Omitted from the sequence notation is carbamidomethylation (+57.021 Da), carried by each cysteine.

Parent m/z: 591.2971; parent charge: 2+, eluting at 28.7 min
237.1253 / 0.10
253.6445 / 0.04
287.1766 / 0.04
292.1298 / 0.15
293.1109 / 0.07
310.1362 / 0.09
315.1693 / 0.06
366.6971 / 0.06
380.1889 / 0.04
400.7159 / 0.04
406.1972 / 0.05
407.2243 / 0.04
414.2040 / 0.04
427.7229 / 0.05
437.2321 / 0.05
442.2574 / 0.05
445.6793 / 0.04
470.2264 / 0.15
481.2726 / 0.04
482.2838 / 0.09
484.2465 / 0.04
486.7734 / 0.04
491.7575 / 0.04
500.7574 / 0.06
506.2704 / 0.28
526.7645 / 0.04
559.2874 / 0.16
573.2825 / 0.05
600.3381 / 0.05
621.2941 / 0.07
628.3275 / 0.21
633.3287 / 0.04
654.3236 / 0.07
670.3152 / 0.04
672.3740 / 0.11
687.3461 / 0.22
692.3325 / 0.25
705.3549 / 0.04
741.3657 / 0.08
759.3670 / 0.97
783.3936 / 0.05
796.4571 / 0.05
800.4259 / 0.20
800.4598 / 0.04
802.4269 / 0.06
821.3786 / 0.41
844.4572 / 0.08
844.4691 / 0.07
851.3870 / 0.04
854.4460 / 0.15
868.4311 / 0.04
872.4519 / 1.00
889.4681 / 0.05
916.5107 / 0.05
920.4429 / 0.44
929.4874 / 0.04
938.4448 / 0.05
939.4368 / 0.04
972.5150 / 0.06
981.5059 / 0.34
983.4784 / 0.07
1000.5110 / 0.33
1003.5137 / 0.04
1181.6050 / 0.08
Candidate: AELKGEMLQY
Chance of being right: 0.99
Could also be: none
Elemental formula: C52H84N12O17S
Calculated mass: 1180.5798 Da
Error: -0.1 ppm
Cleavages seen: 7 of 9
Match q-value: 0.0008
Organism: Caulobacter vibrioides
Measured neutral mass: 1180.580 Da
Termini: one end was not made by the enzyme
Assigned peaks: 310.14: y_2, 868.43: y_7, 981.51: y_8, 442.26: b_4, 628.33: b_6, 759.37: b_7, 380.19: b_7 2+, 872.45: b_8, 1000.51: b_9, 500.76: b_9 2+, 292.13: y_2-H2O, 293.11: y_2-NH3, 406.20: y_3-NH3, 851.39: y_7-NH3, 481.27: b_5-H2O, 741.37: b_7-H2O, 854.45: b_8-H2O, 427.72: b_8-H2O 2+, 983.48: b_9-NH3, 491.76: b_9-H2O 2+, 844.46: a_8, 972.52: a_9

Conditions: Biological source: Caulobacter vibrioides NA1000. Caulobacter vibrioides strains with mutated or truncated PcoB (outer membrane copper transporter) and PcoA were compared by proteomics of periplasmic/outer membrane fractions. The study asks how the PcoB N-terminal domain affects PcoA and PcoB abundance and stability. Sample details: strain: NA1000; medium: PYE. Peptides were generated by digestion with trypsin. Spectra were acquired on timsTOF Pro.